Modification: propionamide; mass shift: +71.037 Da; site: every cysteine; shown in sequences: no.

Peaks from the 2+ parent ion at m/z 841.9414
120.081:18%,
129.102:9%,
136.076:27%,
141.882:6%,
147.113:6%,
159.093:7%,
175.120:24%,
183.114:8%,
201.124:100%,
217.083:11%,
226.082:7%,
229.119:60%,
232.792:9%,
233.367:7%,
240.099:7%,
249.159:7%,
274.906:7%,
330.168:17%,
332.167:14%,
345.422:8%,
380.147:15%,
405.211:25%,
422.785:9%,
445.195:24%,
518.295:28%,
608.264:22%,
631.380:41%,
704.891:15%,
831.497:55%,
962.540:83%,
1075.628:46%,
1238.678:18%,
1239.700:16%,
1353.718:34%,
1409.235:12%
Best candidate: DLTDYLMK[+72.0211]ILTER (prob. 0.75) or anything else (prob. 0.25)
Observed mass: 1681.868 Da
Annotation: 136.076 -> imm. Y | 175.120 -> y1 | 201.124 -> a2 | 217.083 -> int TD | 229.119 -> b2 | 330.168 -> b3 | 332.167 -> int MK[+72.0211] | 380.147 -> int TDY | 405.211 -> y3 | 445.195 -> b4 | 518.295 -> y4 | 608.264 -> b5 | 631.380 -> y5 | 831.497 -> y6 | 962.540 -> y7 | 1075.628 -> y8 | 1238.678 -> y9 | 1353.718 -> y10

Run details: This one is from Homo sapiens. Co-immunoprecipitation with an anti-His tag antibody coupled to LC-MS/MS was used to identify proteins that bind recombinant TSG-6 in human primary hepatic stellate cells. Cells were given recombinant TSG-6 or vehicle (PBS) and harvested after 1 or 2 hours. The sample: material: primary hepatic stellate cells; treatment: vehicle (PBS); time: 1 h; extract: anti-His tag co-immunoprecipitation. Protease used: trypsin. Peptides were fragmented with HCD and the spectra were recorded on Orbitrap Fusion.